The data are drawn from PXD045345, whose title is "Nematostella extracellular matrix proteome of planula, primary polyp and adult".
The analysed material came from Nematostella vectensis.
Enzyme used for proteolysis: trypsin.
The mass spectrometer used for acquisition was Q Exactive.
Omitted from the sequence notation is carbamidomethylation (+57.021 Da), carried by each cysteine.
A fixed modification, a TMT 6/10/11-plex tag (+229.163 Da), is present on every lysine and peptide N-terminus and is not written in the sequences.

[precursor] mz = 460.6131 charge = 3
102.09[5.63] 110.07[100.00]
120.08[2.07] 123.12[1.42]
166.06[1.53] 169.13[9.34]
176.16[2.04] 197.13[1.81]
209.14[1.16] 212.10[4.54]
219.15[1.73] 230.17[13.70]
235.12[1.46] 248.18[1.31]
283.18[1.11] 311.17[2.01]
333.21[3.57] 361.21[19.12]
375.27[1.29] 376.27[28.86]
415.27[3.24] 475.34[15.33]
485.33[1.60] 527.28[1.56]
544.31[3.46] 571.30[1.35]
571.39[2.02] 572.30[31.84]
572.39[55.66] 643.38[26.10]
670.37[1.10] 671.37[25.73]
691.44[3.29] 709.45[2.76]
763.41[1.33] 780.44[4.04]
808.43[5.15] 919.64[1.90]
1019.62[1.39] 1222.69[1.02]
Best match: MPNVHPVK
P(correct): 0.99
Mods: only the fixed ones | Elemental formula: C57[13C]8H108N14[15N]2O14S | Monoisotopic mass: 1378.8161 Da | Error: +1.0 ppm | Share of listed intensity explained: 91% | Species: Nematostella vectensis | Order not fixed by the main ion series: P2-N3
Ion assignments:
110.07	imm. H
572.39	y3
572.30	b3
376.27	y1
643.38	a4
671.37	b4
361.21	b1
475.34	y2
230.17	cleaved tag
169.13	int. PV-CO
808.43	b5
212.10	int. PN
780.44	a5
333.21	a1
544.31	a3
691.44	y4-H2O
709.45	y4
311.17	int. PNV
197.13	int. PV
235.12	int. HP
1019.62	y7